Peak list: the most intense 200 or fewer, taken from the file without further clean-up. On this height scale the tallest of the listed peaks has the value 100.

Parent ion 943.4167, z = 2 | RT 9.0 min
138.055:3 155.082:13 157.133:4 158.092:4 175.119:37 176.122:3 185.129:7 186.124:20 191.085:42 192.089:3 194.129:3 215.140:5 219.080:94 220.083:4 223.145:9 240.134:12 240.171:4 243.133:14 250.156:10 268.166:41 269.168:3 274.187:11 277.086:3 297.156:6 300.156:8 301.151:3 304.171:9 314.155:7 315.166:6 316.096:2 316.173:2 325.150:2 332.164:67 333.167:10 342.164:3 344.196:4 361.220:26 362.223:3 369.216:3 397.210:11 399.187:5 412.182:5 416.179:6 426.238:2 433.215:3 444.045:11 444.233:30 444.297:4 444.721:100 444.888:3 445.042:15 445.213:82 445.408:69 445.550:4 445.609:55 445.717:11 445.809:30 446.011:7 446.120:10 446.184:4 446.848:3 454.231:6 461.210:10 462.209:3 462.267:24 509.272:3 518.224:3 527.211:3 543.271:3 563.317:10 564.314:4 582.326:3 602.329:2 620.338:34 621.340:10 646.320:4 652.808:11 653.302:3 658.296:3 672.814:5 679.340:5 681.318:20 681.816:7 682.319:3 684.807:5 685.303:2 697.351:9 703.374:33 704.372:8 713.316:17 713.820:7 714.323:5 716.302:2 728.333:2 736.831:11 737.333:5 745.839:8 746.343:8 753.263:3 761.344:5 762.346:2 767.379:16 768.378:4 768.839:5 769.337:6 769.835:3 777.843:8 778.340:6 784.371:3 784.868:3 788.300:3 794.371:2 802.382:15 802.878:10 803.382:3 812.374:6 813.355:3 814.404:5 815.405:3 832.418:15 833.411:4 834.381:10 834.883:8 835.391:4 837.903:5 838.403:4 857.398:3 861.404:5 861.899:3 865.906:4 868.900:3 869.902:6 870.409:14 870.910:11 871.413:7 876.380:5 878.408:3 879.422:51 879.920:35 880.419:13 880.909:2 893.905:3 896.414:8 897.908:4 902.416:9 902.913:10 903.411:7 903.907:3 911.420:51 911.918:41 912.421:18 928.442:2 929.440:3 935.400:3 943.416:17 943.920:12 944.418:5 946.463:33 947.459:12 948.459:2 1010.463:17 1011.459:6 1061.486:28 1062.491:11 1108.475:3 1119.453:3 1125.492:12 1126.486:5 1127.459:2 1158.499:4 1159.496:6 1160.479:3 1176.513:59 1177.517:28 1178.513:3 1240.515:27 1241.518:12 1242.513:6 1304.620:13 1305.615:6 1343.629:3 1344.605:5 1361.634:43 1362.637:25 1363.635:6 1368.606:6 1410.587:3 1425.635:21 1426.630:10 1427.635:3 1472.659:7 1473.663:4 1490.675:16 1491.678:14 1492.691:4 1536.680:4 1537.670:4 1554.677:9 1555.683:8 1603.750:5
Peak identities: 175.119 -> y1 +R | 274.187 -> y2 +V | 361.220 -> y3 +S | 462.267 -> y4 +T | 563.317 -> y5 +T | 620.338 -> y6 +G | 767.379 -> y7 +M[Oxidation] | 896.414 -> y8 +E | 1010.463 -> y9 +N | 1125.492 -> y10 +D | 1240.515 -> y11 +D | 1368.606 -> y12 +K | 684.807 -> y12++ | 1425.635 -> y13 +G | 713.316 -> y13++ | 1554.677 -> y14 +E | 777.843 -> y14++ | 834.381 -> y15++ +L | 869.902 -> y16++ +A | 219.080 -> b2 +M[Oxidation]A | 332.164 -> b3 +L | 461.210 -> b4 +E | 518.224 -> b5 +G | 646.320 -> b6 +K | 761.344 -> b7 +D | 876.380 -> b8 +D | 1119.453 -> b10 +NE | 158.092 -> y1-NH3 | 344.196 -> y3-NH3 | 602.329 -> y6-H2O | 703.374 -> y7-CH4SO | 832.418 -> y8-CH4SO | 878.408 -> y8-H2O | 946.463 -> y9-CH4SO | 1061.486 -> y10-CH4SO | 1176.513 -> y11-CH4SO | 652.808 -> y12-CH4SO++ | 1361.634 -> y13-CH4SO | 681.318 -> y13-CH4SO++ | 1490.675 -> y14-CH4SO | 1536.680 -> y14-H2O | 745.839 -> y14-CH4SO++ | 768.839 -> y14-H2O++ | 769.337 -> y14-NH3++ | 1603.750 -> y15-CH4SO | 802.382 -> y15-CH4SO++ | 837.903 -> y16-CH4SO++ | 155.082 -> b2-CH4SO | 268.166 -> b3-CH4SO | 314.155 -> b3-H2O | 397.210 -> b4-CH4SO | 454.231 -> b5-CH4SO | 582.326 -> b6-CH4SO | 697.351 -> b7-CH4SO | 191.085 -> a2 | 304.171 -> a3 | 433.215 -> a4 | 911.420 -> prec-CH4SO++ | 943.416 -> prec++ | 297.156 -> int. EGK-H2O | 300.156 -> int. LEG | 301.151 -> int. GKD | 315.166 -> int. EGK | 416.179 -> int. GKDD | 176.122 -> y1 isotope | 192.089 -> a2 isotope | 220.083 -> b2 isotope | 269.168 -> b3-CH4SO isotope | 316.173 -> int. EGK isotope | 333.167 -> b3 isotope | 362.223 -> y3 isotope | 621.340 -> y6 isotope | 681.816 -> y13-CH4SO++ isotope | 682.319 -> y13-CH4SO++ 2nd isotope | 685.303 -> y12++ isotope | 704.372 -> y7-CH4SO isotope | 713.820 -> y13++ isotope | 714.323 -> y13++ 2nd isotope | 746.343 -> y14-CH4SO++ isotope | 762.346 -> b7 isotope | 768.378 -> y7 isotope | 769.835 -> y14-NH3++ isotope | 778.340 -> y14++ isotope | 802.878 -> y15-CH4SO++ isotope | 803.382 -> y15-CH4SO++ 2nd isotope | 834.883 -> y15++ isotope | 835.391 -> y15++ 2nd isotope | 838.403 -> y16-CH4SO++ isotope | 911.918 -> prec-CH4SO++ isotope | 912.421 -> prec-CH4SO++ 2nd isotope | 943.920 -> prec++ isotope | 944.418 -> prec++ 2nd isotope | 947.459 -> y9-CH4SO isotope | 948.459 -> y9-CH4SO 2nd isotope | 1011.459 -> y9 isotope | 1062.491 -> y10-CH4SO isotope | 1126.486 -> y10 isotope | 1177.517 -> y11-CH4SO isotope | 1178.513 -> y11-CH4SO 2nd isotope | 1241.518 -> y11 isotope | 1242.513 -> y11 2nd isotope | 1362.637 -> y13-CH4SO isotope | 1363.635 -> y13-CH4SO 2nd isotope | 1426.630 -> y13 isotope | 1427.635 -> y13 2nd isotope | 1491.678 -> y14-CH4SO isotope | 1492.691 -> y14-CH4SO 2nd isotope | 1555.683 -> y14 isotope
Plausible peptides: {"M[Oxidation]ALEGKDDNEM[Oxidation]GTTSVR": 0.99}
Formula: C73H124N22O32S2
Calculated mass: 1884.8193 Da
Matched intensity: 61%
Bond coverage: 16 of 16
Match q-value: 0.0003
Residues whose order the peaks leave open: none

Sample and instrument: The peptides come from proteins digested with trypsin. The mass spectrometer used was Q Exactive, with HCD as the fragmentation method.